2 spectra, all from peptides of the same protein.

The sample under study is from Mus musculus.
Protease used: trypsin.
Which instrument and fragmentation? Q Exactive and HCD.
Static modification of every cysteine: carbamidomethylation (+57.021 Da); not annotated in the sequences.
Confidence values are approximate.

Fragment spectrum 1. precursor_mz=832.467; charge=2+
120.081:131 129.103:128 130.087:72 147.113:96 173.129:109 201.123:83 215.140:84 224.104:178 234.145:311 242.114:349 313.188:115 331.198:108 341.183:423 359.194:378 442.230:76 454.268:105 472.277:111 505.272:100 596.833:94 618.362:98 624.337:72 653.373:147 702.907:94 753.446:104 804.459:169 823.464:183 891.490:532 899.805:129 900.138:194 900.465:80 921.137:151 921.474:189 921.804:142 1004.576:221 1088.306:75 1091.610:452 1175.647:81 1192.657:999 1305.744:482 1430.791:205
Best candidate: GTTVITSLSSVLRDSK (0.99)
Peak identities: y1-H2O (129.103), y1-NH3 (130.087), y1 (147.113), int TV-CO (173.129), int TV (201.123), int IT (215.140), y2 (234.145), b3-H2O (242.114), a4 (331.198), b4-H2O (341.183), b4 (359.194), b5-H2O (454.268), b5 (472.277), y4 (505.272), y11++ (596.833), y5 (618.362), y12++ (653.373), y13++ (702.907), y7 (804.459), p-H2O++ (823.464), y8 (891.490), y9 (1004.576), y10 (1091.610), y11 (1192.657), y12 (1305.744), b14 (1430.791)

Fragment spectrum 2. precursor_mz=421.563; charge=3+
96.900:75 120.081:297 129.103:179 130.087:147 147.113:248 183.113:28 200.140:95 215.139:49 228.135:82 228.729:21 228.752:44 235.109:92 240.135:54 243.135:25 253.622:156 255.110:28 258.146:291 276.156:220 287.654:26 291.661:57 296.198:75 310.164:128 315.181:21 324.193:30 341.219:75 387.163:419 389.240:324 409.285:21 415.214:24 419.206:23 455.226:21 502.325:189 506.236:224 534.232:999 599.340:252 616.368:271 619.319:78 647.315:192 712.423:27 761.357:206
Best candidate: DRDFLNLLEK (0.99)
Peak identities: F immonium (120.081), y1-H2O (129.103), y1-NH3 (130.087), y1 (147.113), int LN-CO (200.140), int LE-CO (215.139), int LN (228.135), int LE (243.135), b2-NH3 (255.110), y2-H2O (258.146), y2 (276.156), int LNL (341.219), b3 (387.163), y3 (389.240), int RDF (419.206), y4 (502.325), a4 (506.236), b4 (534.232), y5-NH3 (599.340), y5 (616.368), a5 (619.319), b5 (647.315), y6-NH3 (712.423), b6 (761.357)

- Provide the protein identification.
  Cytochrome P450 2C54 (Cyp2c54, Q6XVG2).

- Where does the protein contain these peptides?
  DRDFLNLLEK (191-200), GTTVITSLSSVLRDSK (384-399).

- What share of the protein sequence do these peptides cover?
  The coverage comes to 26 of 490 residues, or 5%.